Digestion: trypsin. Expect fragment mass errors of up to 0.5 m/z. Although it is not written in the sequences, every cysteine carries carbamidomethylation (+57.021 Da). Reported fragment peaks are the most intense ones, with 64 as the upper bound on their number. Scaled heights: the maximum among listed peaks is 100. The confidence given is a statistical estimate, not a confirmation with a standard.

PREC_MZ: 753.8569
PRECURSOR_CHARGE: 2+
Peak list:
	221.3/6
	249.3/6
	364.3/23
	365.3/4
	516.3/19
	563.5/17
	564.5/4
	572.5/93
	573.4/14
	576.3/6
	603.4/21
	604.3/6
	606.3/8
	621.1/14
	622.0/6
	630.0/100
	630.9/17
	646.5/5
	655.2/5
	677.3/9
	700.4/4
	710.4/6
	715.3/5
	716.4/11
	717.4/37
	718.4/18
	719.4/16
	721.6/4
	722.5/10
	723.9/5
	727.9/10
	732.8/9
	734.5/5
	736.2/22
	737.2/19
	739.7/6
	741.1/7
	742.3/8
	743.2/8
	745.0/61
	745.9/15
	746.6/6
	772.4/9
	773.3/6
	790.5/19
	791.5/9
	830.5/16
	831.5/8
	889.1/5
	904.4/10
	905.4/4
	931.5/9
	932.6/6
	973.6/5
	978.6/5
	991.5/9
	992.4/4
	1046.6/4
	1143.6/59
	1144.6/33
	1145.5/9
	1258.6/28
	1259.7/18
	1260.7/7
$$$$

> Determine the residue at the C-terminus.
K, that is, lysine.

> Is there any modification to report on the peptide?
No, none.

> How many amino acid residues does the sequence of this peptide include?
Residue count: 14.

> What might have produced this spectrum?
TFDPDTINSPQSGK (very high, 99%)

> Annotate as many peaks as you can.
221.3,a2+
249.3,b2+
364.3,b3+
365.3,b3+ isotope
516.3,y5+
563.5,y11-H2O++
572.5,y11++
576.3,b5+
603.4,y6+
604.3,y6+ isotope
621.1,y12-H2O++
630.0,y12++
677.3,b6+
700.4,y7-NH3+
717.4,y7+
718.4,y7+ isotope
745.0,prec-H2O++
772.4,b7-H2O+
773.3,b7-H2O+ isotope
790.5,b7+
791.5,b7+ isotope
830.5,y8+
831.5,y8+ isotope
904.4,b8+
905.4,b8+ isotope
931.5,y9+
932.6,y9+ isotope
973.6,b9-H2O+
991.5,b9+
992.4,b9+ isotope
1046.6,y10+
1143.6,y11+
1144.6,y11+ isotope
1258.6,y12+
1259.7,y12+ isotope